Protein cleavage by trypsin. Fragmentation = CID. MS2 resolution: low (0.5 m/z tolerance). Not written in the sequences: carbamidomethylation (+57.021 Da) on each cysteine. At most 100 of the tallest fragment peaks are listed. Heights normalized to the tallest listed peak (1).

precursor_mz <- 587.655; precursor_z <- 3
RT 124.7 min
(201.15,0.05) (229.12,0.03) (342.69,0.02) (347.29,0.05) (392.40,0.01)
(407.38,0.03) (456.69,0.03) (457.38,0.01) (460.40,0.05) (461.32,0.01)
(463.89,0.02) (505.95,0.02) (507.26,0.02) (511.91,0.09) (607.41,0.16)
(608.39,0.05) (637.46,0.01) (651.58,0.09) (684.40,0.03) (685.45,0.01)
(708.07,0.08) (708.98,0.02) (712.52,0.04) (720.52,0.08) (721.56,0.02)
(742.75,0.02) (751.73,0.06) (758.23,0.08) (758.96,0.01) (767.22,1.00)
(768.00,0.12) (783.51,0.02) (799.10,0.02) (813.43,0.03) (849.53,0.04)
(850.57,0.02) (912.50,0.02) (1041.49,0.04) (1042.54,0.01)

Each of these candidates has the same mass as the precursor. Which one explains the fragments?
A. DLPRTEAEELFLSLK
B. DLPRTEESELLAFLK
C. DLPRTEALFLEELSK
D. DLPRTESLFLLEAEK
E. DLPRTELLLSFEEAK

Option A: DLPRTEAEELFLSLK. Matched b and y ions: 16 for A, 6 for B, 7 for C, 9 for D and 5 for E.

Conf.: 0.99
Matched peaks:
- 347.29: y3
- 460.40: y4
- 607.41: y5
- 720.52: y6
- 849.53: y7
- 767.22: y13++
- 511.91: y13+++
- 229.12: b2
- 712.52: b6
- 783.51: b7
- 912.50: b8
- 456.69: b8++
- 1041.49: b9
- 651.58: b11++
- 708.07: b12++
- 758.23: y13-H2O++
- 799.10: b14-H2O++
- 201.15: a2
- 684.40: a6
- 461.32: y4 isotope
- 608.39: y5 isotope
- 721.56: y6 isotope
- 850.57: y7 isotope
- 1042.54: b9 isotope